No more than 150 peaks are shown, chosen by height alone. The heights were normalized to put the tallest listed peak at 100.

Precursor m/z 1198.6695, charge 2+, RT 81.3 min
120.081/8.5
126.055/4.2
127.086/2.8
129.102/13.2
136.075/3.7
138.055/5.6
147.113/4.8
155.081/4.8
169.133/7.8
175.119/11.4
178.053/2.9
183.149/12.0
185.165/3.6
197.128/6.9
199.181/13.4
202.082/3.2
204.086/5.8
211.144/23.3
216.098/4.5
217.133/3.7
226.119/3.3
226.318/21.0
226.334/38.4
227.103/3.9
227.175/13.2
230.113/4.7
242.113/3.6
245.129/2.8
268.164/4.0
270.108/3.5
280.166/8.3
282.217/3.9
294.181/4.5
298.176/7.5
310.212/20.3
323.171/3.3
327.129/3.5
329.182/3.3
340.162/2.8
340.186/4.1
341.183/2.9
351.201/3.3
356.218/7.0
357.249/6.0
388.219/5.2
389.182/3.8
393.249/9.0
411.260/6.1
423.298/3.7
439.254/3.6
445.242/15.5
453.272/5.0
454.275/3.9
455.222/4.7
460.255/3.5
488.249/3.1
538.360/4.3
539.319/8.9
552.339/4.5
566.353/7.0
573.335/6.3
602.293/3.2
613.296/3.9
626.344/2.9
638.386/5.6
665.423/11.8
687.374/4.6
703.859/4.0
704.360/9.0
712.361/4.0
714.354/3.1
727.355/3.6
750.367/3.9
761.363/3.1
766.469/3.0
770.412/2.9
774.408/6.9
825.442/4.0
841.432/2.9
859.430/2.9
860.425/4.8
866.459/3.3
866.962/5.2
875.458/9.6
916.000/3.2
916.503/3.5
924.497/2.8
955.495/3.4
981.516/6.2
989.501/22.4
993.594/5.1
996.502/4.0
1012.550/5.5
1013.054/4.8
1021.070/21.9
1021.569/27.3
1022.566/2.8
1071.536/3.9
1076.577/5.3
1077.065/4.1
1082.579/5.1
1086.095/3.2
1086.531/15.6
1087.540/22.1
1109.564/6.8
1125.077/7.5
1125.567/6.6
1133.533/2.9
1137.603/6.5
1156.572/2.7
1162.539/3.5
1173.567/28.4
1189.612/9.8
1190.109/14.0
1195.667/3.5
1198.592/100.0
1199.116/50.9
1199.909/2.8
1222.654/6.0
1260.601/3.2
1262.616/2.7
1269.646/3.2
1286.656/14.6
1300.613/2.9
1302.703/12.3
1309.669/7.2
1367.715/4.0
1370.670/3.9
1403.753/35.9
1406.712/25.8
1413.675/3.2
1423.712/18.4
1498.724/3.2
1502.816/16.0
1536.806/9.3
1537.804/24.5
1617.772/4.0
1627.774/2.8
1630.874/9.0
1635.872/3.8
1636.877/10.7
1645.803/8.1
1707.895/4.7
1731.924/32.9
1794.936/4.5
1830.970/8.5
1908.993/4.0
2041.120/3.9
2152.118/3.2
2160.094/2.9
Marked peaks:
y1: 147.113
y4: 388.219
y5: 445.242
y6: 573.335
y7: 687.374
y8: 774.408
y9: 875.458
y10: 989.501
y13: 1302.703
y14: 1403.753
y15: 1502.816
y16: 1630.874
y17: 1731.924
y17²⁺: 866.459
y18²⁺: 916.000
y20: 2041.120
y20²⁺: 1021.070
b2: 227.175
b3: 356.218
b4: 453.272
b5: 566.353
b6: 665.423
b7: 766.469
b9: 993.594
y1-H2O: 129.102
y11-NH3: 1071.536
y20-NH3²⁺: 1012.550
y21-H2O²⁺: 1076.577
y21-NH3²⁺: 1077.065
a2: 199.181
a5: 538.360
internal-GPS: 242.113
internal-PLV: 310.212
internal-VTQ: 329.182
internal-LEP: 340.186
internal-PLVT: 411.260
internal-EPLV: 439.254
internal-PLVTQ: 539.319
internal-PLVTQV: 638.386
y17²⁺ 13C: 866.962
y18²⁺ 13C: 916.503
y20-NH3²⁺ 13C: 1013.054
y20²⁺ 13C: 1021.569
Ranked matches:
#1 LLEPLVTQVTTLVNTSNKGPSGK (prob. 0.99)
Bonds covered: 17 of 22; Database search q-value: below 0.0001; Observed mass: 2395.324 Da

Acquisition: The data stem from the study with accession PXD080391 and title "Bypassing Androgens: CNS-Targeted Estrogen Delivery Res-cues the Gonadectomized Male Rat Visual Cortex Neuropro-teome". Biological source: Rattus norvegicus. The enzyme used for digestion was trypsin. Instrument for these spectra: Orbitrap Exploris 480.